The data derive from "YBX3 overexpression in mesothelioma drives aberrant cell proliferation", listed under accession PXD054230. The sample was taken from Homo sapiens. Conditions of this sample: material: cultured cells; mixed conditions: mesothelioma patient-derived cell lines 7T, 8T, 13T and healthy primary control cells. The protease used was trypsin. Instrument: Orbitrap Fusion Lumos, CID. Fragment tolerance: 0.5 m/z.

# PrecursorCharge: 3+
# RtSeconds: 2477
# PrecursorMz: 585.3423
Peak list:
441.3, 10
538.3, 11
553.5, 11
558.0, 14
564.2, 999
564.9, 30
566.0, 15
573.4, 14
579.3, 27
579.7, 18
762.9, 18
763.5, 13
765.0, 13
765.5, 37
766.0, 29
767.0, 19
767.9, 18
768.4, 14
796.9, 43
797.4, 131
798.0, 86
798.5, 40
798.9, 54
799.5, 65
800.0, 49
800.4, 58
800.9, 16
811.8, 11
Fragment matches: y4-NH3 at 799.5
Peptide call: [+304.2071]-K[+304.2071]GSGMM[+15.9949]SK[+304.2071]
Probability: 50%
Other candidates: [+304.2071]-K[+304.2071]GSGM[+15.9949]MSK[+304.2071] (40%)
Protein: Calretinin (CALB2, P22676); Measured neutral mass: 1753.005 Da